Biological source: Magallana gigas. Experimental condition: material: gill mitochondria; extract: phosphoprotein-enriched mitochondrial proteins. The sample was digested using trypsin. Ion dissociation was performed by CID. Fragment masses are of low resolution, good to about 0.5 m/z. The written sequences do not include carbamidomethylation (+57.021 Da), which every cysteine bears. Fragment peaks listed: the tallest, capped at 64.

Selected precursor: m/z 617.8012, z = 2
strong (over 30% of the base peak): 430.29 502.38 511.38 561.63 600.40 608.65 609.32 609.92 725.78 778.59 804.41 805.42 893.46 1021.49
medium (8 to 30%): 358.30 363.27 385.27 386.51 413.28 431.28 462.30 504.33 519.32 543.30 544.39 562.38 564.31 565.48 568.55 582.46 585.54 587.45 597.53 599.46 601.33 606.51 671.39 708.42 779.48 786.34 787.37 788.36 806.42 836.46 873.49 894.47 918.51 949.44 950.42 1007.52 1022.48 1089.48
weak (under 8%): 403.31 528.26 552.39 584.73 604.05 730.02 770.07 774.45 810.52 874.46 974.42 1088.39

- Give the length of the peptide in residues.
  11 residues long.

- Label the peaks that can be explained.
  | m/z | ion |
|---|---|
| 430.29 | y4 |
| 543.30 | y5 +I |
| 671.39 | y6 +Q |
| 786.34 | y7 +D |
| 949.44 | y8 +Y |
| 568.55 | y10(2+) +GE |
| 564.31 | b5 |
| 1088.39 | b10 |
| 413.28 | y4-NH3 |
| 787.37 | b7-H2O |
| 788.36 | b7-NH3 |
| 608.65 | parent-H2O(2+) |
| 950.42 | y8 M+1 |

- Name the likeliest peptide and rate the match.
  VGEYDQIPADK (high)